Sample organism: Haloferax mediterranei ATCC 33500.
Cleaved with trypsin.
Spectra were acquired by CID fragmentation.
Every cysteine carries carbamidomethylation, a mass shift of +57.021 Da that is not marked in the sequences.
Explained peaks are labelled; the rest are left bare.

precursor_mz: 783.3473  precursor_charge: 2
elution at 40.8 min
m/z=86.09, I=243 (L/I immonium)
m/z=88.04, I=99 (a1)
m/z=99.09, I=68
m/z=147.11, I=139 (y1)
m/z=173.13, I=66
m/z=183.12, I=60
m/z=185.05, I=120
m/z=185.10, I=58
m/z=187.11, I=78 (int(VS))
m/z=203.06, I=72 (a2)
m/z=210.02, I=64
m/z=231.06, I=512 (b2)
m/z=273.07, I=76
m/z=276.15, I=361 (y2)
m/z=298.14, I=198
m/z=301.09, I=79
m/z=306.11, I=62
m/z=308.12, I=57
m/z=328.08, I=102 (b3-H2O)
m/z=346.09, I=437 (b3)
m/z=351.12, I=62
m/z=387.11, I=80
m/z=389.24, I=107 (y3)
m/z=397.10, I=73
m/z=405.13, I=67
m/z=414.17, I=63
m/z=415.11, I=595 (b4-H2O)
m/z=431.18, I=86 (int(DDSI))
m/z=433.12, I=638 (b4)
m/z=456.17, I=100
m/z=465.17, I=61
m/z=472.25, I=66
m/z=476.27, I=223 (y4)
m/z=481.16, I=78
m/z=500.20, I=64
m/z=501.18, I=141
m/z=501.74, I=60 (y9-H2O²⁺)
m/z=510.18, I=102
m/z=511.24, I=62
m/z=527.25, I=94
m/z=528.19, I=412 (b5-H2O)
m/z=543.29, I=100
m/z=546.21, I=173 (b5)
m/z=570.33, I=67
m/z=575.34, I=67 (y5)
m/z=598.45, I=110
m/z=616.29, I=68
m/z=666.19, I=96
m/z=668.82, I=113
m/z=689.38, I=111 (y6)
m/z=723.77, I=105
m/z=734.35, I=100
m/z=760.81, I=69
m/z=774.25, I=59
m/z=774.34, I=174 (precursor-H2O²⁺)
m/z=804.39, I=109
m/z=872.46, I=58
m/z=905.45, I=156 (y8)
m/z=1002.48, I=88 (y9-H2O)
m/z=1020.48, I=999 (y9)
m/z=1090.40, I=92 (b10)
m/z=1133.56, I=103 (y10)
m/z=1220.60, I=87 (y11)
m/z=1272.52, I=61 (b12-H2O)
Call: DDDSIDTDNVSIEK
Conf.: firm
Could also be: none close
Modifications: none
Elemental formula: C62H100N16O31
Explained intensity: 67%